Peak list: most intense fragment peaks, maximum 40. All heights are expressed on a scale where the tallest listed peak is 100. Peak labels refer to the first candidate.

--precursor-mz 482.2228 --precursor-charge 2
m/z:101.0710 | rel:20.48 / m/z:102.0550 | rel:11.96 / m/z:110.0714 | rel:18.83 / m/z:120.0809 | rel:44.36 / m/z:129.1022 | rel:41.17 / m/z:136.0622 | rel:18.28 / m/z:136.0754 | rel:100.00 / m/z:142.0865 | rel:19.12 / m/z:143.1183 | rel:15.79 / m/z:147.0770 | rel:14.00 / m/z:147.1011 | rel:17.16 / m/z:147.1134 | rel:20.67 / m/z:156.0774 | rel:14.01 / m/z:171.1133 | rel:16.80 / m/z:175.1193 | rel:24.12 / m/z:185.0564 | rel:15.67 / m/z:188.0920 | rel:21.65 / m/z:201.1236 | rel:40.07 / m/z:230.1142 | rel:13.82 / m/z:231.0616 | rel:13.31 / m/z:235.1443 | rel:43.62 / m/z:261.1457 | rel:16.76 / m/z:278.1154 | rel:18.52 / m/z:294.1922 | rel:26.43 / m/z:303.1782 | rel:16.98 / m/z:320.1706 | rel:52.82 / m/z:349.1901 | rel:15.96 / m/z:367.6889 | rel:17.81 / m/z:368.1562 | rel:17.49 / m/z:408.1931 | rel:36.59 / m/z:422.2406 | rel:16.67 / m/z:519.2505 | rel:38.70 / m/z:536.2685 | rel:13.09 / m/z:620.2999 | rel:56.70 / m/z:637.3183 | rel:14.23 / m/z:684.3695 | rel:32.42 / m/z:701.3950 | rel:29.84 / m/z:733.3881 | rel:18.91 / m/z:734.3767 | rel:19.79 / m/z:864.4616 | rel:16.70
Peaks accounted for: y1 = 175.12, y2 = 303.18, y4 = 519.25, y5 = 620.30, y6 = 733.39, b2 = 231.06, imm(Q) = 101.07, imm(E) = 102.06
Candidate sequences:
* DDLTSEQR, probability 0.99
Chemical formula: C37H62N12O18 | Precursor error: +0.6 ppm | Share of listed intensity explained: 20% | Backbone bonds with an ion: 5 of 7 | Precursor neutral mass: 962.431 Da | Order taken from the database: S5-E6

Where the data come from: Protease for the digest: trypsin. Instrument: Orbitrap Exploris 240 (fragmentation by HCD).